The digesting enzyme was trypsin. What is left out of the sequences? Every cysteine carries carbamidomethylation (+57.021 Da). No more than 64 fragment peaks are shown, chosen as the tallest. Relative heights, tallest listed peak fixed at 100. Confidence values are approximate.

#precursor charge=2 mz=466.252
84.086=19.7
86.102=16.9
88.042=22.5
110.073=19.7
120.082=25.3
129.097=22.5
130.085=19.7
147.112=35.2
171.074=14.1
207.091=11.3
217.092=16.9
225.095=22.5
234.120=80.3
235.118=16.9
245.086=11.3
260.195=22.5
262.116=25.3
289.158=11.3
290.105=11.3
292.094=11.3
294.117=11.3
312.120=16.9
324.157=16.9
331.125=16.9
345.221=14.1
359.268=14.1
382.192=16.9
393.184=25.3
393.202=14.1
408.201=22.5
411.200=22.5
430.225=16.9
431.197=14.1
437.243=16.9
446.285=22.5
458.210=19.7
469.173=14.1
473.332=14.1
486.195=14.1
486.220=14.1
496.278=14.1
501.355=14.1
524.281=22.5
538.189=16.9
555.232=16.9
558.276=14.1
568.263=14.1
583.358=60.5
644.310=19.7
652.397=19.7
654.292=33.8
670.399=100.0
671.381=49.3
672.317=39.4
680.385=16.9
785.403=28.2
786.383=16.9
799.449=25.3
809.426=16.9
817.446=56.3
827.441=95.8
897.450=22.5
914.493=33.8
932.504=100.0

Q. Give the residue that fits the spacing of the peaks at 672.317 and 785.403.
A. Delta = 113.086; match: leucine or isoleucine (L/I) (residue mass 113.084).

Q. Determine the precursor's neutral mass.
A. 930.489 Da, found by subtracting 1.00728 from the m/z and multiplying the difference by 2.

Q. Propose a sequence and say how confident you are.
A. NFSHSVIK
Confidence: 99%

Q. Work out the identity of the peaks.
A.
y1 147.11
y2 260.20
y3 359.27
y4 446.29
y5 583.36
y6 670.40
y7 817.45
b2 262.12
b4 486.22
b6 672.32
b7 785.40
b7^2 393.20
y1-NH3 130.09
y6-H2O 652.40
y7-H2O 799.45
b2-NH3 245.09
b4-NH3 469.17
b5-H2O 555.23
b6-H2O 654.29
a2 234.12
a4 458.21
a6 644.31
int SH-H2O 207.09
int SH 225.10
int SHSV 411.20
H immonium 110.07
F immonium 120.08

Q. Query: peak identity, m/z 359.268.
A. The peak at m/z 359.268 comes from y3, that is, the last 3 residues (VIK), charge 1+.

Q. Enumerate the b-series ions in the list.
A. b2, b4, b6 and b7.

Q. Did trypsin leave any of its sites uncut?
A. The peptide contains none.

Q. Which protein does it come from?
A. 4-diphosphocytidyl-2-C-methyl-D-erythritol kinase (ispE, O25984, Helicobacter pylori), residues 80 to 87.